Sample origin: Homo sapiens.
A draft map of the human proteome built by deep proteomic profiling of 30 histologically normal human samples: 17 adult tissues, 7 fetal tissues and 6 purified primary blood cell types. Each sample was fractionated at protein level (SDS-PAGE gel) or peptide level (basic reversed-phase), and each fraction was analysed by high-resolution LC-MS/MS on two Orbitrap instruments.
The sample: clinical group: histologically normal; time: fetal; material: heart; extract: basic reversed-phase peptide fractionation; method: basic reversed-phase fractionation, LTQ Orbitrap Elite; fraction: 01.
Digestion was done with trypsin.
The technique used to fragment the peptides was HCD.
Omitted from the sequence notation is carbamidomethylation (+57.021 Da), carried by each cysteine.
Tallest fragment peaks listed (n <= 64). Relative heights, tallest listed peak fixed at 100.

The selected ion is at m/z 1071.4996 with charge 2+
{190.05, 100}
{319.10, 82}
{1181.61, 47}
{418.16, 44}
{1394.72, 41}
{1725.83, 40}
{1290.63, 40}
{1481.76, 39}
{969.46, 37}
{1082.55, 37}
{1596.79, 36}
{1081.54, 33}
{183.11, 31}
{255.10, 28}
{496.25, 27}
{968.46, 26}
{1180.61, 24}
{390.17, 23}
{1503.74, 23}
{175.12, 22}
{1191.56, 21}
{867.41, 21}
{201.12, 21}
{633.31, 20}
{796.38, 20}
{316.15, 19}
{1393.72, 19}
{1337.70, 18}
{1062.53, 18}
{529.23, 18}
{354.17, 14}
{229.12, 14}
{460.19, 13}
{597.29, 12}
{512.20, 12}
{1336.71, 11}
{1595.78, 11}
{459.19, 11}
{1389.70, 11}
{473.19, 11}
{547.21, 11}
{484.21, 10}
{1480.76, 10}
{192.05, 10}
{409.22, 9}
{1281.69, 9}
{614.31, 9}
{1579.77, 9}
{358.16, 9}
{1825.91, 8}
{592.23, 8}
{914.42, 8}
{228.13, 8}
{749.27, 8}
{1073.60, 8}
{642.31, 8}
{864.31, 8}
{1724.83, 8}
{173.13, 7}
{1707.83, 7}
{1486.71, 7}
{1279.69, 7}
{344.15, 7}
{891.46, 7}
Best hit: (+42.01)-M(+15.99)EVEDSGGVVLTAYHSYAR
Confidence: 90%
Modified residues: acetylation on the N-terminus and oxidation on M1; Formula: C92H140N24O33S; Calculated monoisotopic mass: 2140.9735 Da; Matched intensity: 54%; Species: Homo sapiens
Explained peaks: 175.12 -> y1; 190.05 -> b1; 201.12 -> internal-EV-CO; 229.12 -> internal-EV; 255.10 -> b2-CH4SO; 319.10 -> b2; 344.15 -> internal-VED; 354.17 -> b3-CH4SO; 358.16 -> internal-EVE; 390.17 -> a3; 409.22 -> y3; 418.16 -> b3; 473.19 -> internal-EVED; 496.25 -> y4; 547.21 -> b4; 633.31 -> y5; 749.27 -> b6; 796.38 -> y6; 867.41 -> y7; 968.46 -> y8; 1081.54 -> y9; 1082.55 -> y9 isotope; 1180.61 -> y10; 1279.69 -> y11; 1336.71 -> y12; 1337.70 -> y12 isotope; 1393.72 -> y13; 1480.76 -> y14; 1595.78 -> y15; 1724.83 -> y16